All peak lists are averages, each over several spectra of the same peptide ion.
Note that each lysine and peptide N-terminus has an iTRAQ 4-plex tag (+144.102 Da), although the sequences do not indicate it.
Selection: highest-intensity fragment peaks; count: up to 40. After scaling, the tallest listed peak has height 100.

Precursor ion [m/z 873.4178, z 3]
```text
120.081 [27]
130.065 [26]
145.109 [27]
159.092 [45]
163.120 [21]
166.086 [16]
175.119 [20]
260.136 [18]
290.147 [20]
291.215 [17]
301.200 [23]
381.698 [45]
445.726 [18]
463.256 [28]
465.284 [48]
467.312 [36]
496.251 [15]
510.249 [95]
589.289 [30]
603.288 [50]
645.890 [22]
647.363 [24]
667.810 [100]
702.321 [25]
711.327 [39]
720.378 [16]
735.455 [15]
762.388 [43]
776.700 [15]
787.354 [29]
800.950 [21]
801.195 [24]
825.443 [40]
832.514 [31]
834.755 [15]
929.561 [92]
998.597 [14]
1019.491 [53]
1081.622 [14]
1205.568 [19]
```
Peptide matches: {"DKDDQEWESTS[Phospho]PPKPTVF": "moderate, 75%", "DKDDQEWES[Phospho]TSPPKPTVF": "very low, 20%"}
Protein match: Death-associated protein 1 (Dap, Q91XC8)
Residues: 41-58
Organism: Mus musculus
Interpreted peaks for the first candidate:
166.086: y1
463.256: y4
735.455: y5
832.514: y6
929.561: y7
465.284: y7^2
260.136: b1
647.363: b3
762.388: b4
381.698: b4^2
445.726: b5^2
1019.491: b6
510.249: b6^2
1205.568: b7
603.288: b7^2
667.810: b8^2
711.327: b9^2
702.321: b9-H2O^2
467.312: int(PPK)
120.081: imm F
159.092: imm W
145.109: tag ion

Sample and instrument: Sample: Mus musculus. Fragmentation mode: HCD.